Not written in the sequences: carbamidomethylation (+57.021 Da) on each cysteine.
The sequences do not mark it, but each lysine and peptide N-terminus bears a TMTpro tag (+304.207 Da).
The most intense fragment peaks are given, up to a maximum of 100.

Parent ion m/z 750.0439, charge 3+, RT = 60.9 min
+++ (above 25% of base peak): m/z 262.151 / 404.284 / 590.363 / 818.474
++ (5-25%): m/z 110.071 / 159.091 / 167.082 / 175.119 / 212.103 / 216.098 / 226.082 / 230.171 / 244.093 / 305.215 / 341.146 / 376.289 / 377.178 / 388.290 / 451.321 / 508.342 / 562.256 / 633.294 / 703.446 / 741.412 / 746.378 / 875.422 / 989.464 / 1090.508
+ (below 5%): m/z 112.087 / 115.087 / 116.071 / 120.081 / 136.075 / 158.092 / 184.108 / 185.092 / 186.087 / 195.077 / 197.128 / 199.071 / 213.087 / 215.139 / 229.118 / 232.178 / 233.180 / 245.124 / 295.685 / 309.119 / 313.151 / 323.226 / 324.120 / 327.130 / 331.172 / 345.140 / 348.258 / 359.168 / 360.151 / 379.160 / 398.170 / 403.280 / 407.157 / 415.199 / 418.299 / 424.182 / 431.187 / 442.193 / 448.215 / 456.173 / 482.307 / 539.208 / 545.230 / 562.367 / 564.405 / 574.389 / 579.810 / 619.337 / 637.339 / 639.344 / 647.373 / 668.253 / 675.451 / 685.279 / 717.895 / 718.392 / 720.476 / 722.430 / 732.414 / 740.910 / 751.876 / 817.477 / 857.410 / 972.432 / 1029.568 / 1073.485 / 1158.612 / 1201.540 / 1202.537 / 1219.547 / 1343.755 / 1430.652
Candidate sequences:
* VWLDPNETNEIANAN(+0.98)SR 0.99
Mods: deamidation on N15 | Chemical formula: C90[13C]7H151N25[15N]2O34 | Matched intensity: 77% | Backbone bonds with an ion: 15 of 16 | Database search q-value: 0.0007 | Protein: Large ribosomal subunit protein eL19 (RPL19, P84098) | Species: Homo sapiens | Precursor neutral mass: 2247.110 Da
Fragment assignments:
  112.087 imm R-NH3
  158.092 y1-NH3
  159.091 imm W
  175.119 y1
  184.108 int(PN-CO)
  185.092 int(DP-CO)
  186.087 int(AN)
  212.103 int(PN)
  213.087 int(DP)
  216.098 y4-NH3++
  226.082 int(NE-H2O)
  229.118 int(LD)
  244.093 int(NE)
  245.124 y2-NH3
  262.151 y2
  305.215 tag ion
  327.130 int(DPN)
  341.146 int(PNE)
  345.140 int(NET)
  359.168 y3-H2O
  360.151 y3-NH3
  376.289 a1
  377.178 y3
  404.284 b1
  415.199 int(WLD)
  431.187 y4-NH3
  442.193 int(PNET)
  448.215 y4
  456.173 int(DPNE)
  545.230 y5-NH3
  562.256 y5
  562.367 a2
  590.363 b2
  633.294 y6
  675.451 a3
  685.279 int(PNETNE)
  703.446 b3
  746.378 y7
  818.474 b4
  857.410 y8-H2O
  875.422 y8
  972.432 y9-NH3
  989.464 y9
  1029.568 b6
  1073.485 y10-NH3
  1090.508 y10
  1158.612 b7
  1201.540 y11-H2O
  1202.537 y11-NH3
  1219.547 y11
  1430.652 y13

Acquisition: Biological source: Homo sapiens. Conditions of this sample: material: cells. The proteins had been digested by trypsin. The method of fragmentation was HCD.